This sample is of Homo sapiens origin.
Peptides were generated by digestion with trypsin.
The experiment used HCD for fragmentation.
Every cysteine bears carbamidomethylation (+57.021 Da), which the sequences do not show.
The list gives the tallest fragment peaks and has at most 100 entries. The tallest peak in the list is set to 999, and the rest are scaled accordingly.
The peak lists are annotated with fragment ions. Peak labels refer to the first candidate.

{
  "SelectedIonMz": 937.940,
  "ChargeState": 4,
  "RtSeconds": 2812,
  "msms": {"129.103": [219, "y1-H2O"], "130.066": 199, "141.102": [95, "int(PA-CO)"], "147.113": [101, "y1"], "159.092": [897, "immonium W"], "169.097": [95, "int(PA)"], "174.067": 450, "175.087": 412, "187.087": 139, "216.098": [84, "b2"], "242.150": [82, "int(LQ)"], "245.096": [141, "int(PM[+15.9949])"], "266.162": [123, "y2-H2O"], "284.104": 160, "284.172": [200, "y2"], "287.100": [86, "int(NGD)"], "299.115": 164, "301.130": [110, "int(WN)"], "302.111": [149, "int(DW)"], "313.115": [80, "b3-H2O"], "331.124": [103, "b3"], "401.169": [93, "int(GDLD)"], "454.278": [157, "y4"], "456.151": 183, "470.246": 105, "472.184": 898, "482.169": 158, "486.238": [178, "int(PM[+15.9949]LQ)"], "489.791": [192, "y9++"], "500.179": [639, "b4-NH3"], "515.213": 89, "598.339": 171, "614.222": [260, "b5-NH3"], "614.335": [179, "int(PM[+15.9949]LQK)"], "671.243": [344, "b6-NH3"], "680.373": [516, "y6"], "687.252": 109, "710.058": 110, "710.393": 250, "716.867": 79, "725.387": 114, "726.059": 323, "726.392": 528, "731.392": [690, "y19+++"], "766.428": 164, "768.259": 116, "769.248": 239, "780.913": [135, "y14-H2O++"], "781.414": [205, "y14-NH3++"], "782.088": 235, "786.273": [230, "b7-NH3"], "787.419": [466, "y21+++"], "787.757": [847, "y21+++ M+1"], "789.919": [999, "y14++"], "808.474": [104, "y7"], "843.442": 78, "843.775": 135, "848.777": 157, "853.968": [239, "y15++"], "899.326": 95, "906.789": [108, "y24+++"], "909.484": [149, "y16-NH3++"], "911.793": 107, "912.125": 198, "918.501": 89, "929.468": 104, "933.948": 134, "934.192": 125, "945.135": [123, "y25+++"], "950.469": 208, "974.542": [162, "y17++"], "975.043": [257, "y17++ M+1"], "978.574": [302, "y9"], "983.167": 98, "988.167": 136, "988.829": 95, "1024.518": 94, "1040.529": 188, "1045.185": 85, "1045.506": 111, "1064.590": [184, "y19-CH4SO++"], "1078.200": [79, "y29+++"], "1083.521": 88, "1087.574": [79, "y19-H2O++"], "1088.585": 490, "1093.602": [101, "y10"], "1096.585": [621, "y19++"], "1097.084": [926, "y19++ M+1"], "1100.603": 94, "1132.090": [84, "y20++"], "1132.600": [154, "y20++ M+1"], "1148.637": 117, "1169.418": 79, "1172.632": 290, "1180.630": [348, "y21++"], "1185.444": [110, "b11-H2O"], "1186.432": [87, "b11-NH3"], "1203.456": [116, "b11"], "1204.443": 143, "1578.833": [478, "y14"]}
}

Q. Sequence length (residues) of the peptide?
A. 33 residues in total.

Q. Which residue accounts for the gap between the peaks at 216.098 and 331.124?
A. Spacing 115.026 -> aspartate (D), residue mass 115.027.

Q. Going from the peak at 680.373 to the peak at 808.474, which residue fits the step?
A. The spacing of 128.101 matches lysine (K), whose residue mass is 128.095.

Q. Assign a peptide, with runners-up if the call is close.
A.
#1 QSDWNGDLDGDWPAPM[+15.9949]LQKPPYQDGLKPEGIHK - very likely, 90%

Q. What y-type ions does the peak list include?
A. y1, y2, y4, y6, y7, y9, y10, y14, y15, y17, y19, y20, y21, y24, y25 and y29.

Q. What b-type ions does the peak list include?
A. b2, b3 and b11.